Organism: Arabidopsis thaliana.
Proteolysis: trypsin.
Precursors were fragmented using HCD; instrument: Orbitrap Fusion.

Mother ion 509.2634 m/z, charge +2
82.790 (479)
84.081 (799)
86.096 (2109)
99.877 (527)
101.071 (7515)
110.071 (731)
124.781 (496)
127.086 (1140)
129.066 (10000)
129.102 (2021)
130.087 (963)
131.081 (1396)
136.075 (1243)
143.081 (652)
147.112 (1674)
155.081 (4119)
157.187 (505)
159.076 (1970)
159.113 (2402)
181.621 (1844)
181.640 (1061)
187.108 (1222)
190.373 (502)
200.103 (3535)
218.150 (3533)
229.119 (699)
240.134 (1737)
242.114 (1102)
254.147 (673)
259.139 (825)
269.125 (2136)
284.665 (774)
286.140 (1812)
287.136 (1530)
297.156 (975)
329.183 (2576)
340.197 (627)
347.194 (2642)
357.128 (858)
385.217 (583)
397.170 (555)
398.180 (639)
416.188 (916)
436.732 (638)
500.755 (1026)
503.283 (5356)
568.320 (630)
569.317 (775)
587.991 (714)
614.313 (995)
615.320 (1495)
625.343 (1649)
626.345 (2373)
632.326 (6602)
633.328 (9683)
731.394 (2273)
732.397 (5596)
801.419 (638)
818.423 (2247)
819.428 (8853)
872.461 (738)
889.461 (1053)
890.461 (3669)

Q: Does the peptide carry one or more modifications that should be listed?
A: No, none.

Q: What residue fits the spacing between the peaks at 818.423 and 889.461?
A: The residue mass of alanine (A) is 71.037, which matches the gap of 71.038.

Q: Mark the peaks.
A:
84.08  imm K-NH3
101.07  a2
129.07  b2
129.10  y1-H2O
130.09  y1-NH3
131.08  internal AS-CO
143.08  internal AA
147.11  y1
159.08  internal AS
159.11  internal SV-CO
187.11  internal SV
200.10  b3
218.15  y2
229.12  internal VE
259.14  a4
269.13  b4-H2O
286.14  internal VEG
287.14  b4
329.18  y3-H2O
347.19  y3
500.76  precursor-NH3 2+
503.28  y5
614.31  y6-H2O
632.33  y6
731.39  y7
818.42  y8
889.46  y9

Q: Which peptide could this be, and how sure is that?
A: GAASVEGVEAK
Reliability: 99%